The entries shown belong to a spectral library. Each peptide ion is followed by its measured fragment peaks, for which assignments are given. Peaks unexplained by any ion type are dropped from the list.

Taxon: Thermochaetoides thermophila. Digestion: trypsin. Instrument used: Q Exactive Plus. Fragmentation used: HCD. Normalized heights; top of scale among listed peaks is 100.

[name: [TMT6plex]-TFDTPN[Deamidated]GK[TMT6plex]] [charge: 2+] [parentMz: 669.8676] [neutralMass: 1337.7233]
# m/z	Abund	label
230.1696	33	cleaved tag
303.2221	6	a1+
323.1905	2	y4++
331.2169	16	b1+
376.2745	9	y1+
433.2959	100	y2+
450.2894	3	a2+
478.2850	9	b2+
531.2966	3	y3-NH3+
548.3231	25	y3+
593.3121	84	b3+
627.3672	2	y4-H2O+
645.3760	43	y4+
660.8636	15	precursor-H2O++
666.3654	5	a4+
676.3463	2	b4-H2O+
694.3596	28	b4+
728.4128	4	y5-H2O+
746.4236	27	y5+
791.4114	2	b5+
861.4508	8	y6+
888.4266	2	b6-H2O+
906.4393	51	b6+
963.4598	2	b7+
1008.5173	10	y7+
Confidence: 99%

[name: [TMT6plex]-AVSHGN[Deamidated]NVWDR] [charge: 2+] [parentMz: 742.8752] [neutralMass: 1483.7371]
# m/z	Abund	label
110.0708	3	imm H
159.0911	3	imm W
175.1184	54	y1+
230.1696	29	cleaved tag
273.2116	13	a1+
290.1447	3	y2+
301.2061	32	b1+
372.2795	8	a2+
398.7094	3	b6++
400.2743	27	b2+
455.7313	14	b7++
459.1982	8	y3-NH3+
476.2242	4	y3+
487.3062	19	b3+
505.2660	12	b8++
575.2910	3	y4+
596.3706	8	a4+
606.3545	3	b4-H2O+
624.3644	16	b4+
655.8182	4	b10++
656.3210	5	b10++ isotope
672.3088	10	y5-NH3+
681.3859	9	b5+
689.3348	100	y5+
733.8666	14	precursor-H2O++
734.3654	21	precursor-NH3++
786.3506	8	y6-H2O+
787.3373	4	y6-NH3+
796.4133	64	b6+
804.3611	12	y6+
861.3818	19	y7+
910.4601	13	b7+
998.4449	13	y8+
1009.5284	6	b8+
1085.4729	29	y9+
1184.5398	16	y10+
1310.6261	25	b10+
Confidence: 99%